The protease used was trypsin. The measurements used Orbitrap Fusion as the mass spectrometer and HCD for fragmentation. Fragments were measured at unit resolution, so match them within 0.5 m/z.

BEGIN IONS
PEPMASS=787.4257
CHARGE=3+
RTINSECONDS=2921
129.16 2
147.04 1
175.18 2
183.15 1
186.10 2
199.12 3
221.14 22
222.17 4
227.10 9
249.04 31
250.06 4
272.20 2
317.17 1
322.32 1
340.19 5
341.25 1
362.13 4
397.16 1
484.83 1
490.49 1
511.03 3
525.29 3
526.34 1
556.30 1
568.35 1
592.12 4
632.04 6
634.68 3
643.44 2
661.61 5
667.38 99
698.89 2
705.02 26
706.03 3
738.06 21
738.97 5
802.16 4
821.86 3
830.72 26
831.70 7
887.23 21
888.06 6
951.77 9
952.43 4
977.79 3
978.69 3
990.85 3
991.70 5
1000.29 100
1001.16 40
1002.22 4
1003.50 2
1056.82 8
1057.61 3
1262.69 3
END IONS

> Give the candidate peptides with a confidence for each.
TFLPELGKPDIEFTESKRPR [99%]

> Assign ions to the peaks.
a2 at 221.14, b2 at 249.04, b3 at 362.13, y8 2+ at 511.03, y10 2+ at 632.04, y5 at 643.44, y17 3+ at 667.38, y18 3+ at 705.02, y12 2+ at 738.06, y13 2+ at 802.16, y14 2+ at 830.72, y15 2+ at 887.23, y16 2+ at 951.77, y17 2+ at 1000.29, y18 2+ at 1056.82, y10 at 1262.69